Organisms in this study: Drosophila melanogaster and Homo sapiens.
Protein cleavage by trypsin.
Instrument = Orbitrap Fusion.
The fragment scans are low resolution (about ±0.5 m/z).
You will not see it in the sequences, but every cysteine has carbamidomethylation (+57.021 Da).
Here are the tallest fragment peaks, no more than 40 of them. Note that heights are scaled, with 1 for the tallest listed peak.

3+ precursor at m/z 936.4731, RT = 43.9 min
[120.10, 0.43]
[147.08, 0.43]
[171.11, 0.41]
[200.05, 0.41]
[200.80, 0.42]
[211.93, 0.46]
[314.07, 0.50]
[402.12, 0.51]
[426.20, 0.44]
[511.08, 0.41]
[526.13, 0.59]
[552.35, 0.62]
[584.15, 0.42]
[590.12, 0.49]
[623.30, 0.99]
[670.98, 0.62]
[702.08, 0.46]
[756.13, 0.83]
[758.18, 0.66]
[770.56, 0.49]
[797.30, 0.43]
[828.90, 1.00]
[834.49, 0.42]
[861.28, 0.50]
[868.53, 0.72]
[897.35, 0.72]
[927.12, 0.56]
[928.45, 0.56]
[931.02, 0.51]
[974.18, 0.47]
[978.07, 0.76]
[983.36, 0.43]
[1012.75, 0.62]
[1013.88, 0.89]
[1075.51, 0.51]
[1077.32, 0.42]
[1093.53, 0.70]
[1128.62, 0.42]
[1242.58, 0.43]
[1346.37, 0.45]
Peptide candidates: {"(-17.03)-QVINNACATQAILSLLMNLDHEDIK": "90%"}
PTMs: cyclisation to pyroglutamate on the N-terminus | Calculated mass: 2806.3994 Da | Error: -0.7 ppm | Bonds covered: 8 of 24 | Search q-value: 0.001 | Protein match: Ubiquitin carboxyl-terminal hydrolase (Uch-L5, Q9XZ61) | Taxon: Drosophila melanogaster
Ions assigned:
mz,ion
828.90,y(22)+++
623.30,b(6)
756.13,y(6)
1093.53,y(19)++
552.35,b(5)
670.98,y(11)++
927.12,y(16)++
1242.58,y(22)++
983.36,y(8)
147.08,y(1)
1128.62,y(20)++